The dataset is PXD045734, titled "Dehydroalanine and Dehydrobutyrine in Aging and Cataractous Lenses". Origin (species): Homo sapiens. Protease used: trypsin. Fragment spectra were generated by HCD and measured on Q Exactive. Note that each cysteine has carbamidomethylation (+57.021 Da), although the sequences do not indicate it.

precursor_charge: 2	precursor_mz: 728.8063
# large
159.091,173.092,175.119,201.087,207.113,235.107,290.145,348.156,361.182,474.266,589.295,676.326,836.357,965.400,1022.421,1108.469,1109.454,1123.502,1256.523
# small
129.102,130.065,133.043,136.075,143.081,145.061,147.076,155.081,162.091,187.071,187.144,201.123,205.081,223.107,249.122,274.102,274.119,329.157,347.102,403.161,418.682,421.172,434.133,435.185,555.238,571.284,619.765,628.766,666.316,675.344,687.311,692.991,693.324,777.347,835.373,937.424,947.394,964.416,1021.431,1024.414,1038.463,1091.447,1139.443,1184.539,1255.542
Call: AEFSGECSN[Deamidated]LADR
Est. probability: 99%
Error: +3.0 ppm
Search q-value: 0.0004
Residues the ladder does not order: A1-E2
Explained peaks: 175.119 is y1; 290.145 is y2; 361.182 is y3; 474.266 is y4; 589.295 is y5; 676.326 is y6; 836.357 is y7; 418.682 is y7²⁺; 965.400 is y8; 1022.421 is y9; 1109.454 is y10; 1256.523 is y11; 628.766 is y11²⁺; 201.087 is b2; 348.156 is b3; 435.185 is b4; 571.284 is y5-H2O; 947.394 is y8-H2O; 1091.447 is y10-H2O; 619.765 is y11-H2O²⁺; 173.092 is a2; 145.061 is SG internal; 187.071 is GE internal; 207.113 is FS-CO internal; 235.107 is FS internal; 274.102 is SGE internal; 347.102 is GEC internal; 421.172 is EFSG internal; 434.133 is SGEC internal; 133.043 is immonium C(cam)